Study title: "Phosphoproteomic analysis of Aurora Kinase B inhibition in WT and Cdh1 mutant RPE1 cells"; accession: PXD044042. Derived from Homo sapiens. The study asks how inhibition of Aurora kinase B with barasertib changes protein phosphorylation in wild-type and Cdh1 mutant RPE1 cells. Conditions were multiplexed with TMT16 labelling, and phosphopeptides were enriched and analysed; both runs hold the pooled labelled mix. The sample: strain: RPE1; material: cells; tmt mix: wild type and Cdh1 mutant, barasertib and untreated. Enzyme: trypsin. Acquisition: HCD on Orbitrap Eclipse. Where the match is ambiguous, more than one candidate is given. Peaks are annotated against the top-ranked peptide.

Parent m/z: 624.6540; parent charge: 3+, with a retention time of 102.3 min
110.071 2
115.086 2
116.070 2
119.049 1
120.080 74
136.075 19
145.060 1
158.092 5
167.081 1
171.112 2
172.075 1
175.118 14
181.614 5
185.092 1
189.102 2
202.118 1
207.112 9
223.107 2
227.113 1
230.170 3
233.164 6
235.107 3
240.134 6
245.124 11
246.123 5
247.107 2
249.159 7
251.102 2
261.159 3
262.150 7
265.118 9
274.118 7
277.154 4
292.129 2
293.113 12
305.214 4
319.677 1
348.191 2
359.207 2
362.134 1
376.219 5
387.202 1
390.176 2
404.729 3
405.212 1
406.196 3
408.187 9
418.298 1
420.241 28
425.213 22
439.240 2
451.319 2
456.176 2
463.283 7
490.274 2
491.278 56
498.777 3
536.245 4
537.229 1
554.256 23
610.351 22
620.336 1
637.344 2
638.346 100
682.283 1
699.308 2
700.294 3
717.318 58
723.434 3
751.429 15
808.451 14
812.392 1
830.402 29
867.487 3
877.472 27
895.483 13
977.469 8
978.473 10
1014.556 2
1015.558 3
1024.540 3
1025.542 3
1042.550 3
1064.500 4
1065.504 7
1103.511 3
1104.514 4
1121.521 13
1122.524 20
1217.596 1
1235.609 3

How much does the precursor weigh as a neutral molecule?
1870.940 Da, calculated as (m/z − 1.00728) × 3.

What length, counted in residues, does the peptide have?
13 residues in total.

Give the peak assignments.
175.118 [y1 +R], 262.150 [y2 +S], 425.213 [y3 +Y], 554.256 [y4 +E], 717.318 [y5 +Y], 830.402 [y6 +L], 977.469 [y7 +F], 1064.500 [y8 +S], 1121.521 [y9 +G], 420.241 [b1 +(+304.21)-D], 491.278 [b2 +A], 638.346 [b3 +F], 751.429 [b4 +L], 808.451 [b5 +G], 895.483 [b6 +S], 1042.550 [b7 +F], 158.092 [y1-NH3], 245.124 [y2-NH3], 408.187 [y3-NH3], 536.245 [y4-H2O], 537.229 [y4-NH3], 699.308 [y5-H2O], 700.294 [y5-NH3], 812.392 [y6-H2O], 1103.511 [y9-H2O], 620.336 [b3-H2O], 877.472 [b6-H2O], 1024.540 [b7-H2O], 463.283 [a2], 610.351 [a3], 723.434 [a4], 867.487 [a6], 1014.556 [a7], 145.060 [int GS], 171.112 [int LG], 207.112 [int SF-CO], 223.107 [int YS-CO], 233.164 [int FL-CO], 235.107 [int SF], 249.159 [int LY-CO], 251.102 [int YS], 261.159 [int FL], 265.118 [int YE-CO], 274.118 [int GSF-H2O], 277.154 [int LY], 292.129 [int GSF], 293.113 [int YE], 348.191 [int SFL], 405.212 [int FLGS], 406.196 [int LYE], 456.176 [int YEY], 120.080 [imm F], 136.075 [imm Y], 305.214 [whole tag], 1025.542 [b7-H2O M+1]

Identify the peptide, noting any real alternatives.
(+304.21)-DAFLGSFLYEYSR - secure